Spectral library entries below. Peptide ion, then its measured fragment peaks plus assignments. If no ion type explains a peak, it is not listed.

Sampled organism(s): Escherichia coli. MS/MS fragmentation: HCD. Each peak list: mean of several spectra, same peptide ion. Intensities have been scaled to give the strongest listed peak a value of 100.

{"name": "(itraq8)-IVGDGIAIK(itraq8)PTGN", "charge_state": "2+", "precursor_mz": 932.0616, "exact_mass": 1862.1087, "Mz": [256.130,305.211,371.158,388.185,390.301,418.296,517.365,574.389,689.415,738.475,746.436,820.482,831.523,859.511,1004.604,1043.639], "abundance": [3,46,7,33,19,100,31,9,30,24,15,18,9,19,7,22], "ann": ["int(PTG)","intact tag","y4-NH3","y4","a1","b1","b2","b3","b4","b9++","b5","y5","a6","b6","y7","b8"]}
Probability: 0.99

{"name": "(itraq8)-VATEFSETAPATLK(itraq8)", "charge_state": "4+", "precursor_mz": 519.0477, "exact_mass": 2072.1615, "Mz": [102.055,252.135,270.146,300.119,305.210,318.129,376.285,404.279,408.268,417.272,451.316,475.316,558.355,564.400,576.368,665.448,687.395,705.407,736.483,815.528,833.540,834.556,852.476], "abundance": [42,19,16,23,28,7,9,70,15,10,100,33,21,23,14,17,8,37,8,8,19,7,10], "ann": ["imm(E)","int(TAP-H2O)","int(TAP)","int(SET-H2O)","intact tag","int(SET)","a1","b1","y5-H2O++","y5++","y1","b2","b3-H2O","y2","b3","y3","b4-H2O","b4","y4","y5-H2O","y5","y5 isotope","b5"]}
Probability: 0.99

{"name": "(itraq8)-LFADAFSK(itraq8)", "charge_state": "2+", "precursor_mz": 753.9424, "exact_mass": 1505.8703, "Mz": [305.212,390.303,418.298,451.319,537.374,538.352,565.367,636.407,685.423,751.435,756.459,822.472,942.531,969.544,1089.596], "abundance": [58,18,100,76,14,22,33,15,12,39,24,19,13,13,26], "ann": ["intact tag","a1","b1","y1","a2","y2","b2","b3","y3","b4","y4","b5","y6","b6","y7"]}
Probability: 0.99

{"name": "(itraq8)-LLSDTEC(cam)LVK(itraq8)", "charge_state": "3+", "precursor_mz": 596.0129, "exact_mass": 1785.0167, "Mz": [102.056,133.044,231.098,246.128,274.123,275.696,305.210,390.300,418.295,451.317,531.380,550.385,600.402,618.413,663.470,733.439,816.478,823.502,834.487,935.537,945.522,963.530,1095.567,1123.560], "abundance": [20,32,4,14,5,4,19,5,47,100,27,49,4,9,11,24,10,5,10,4,4,22,5,12], "ann": ["imm(E)","imm(C(cam))","int(TE)","int(C(cam)L-CO)","int(C(cam)L)","y2++","intact tag","a1","b1","y1","b2","y2","b3-H2O","b3","y3","b4","b5-H2O","y4","b5","a6","b6-H2O","b6","a7","b7"]}
Probability: 0.99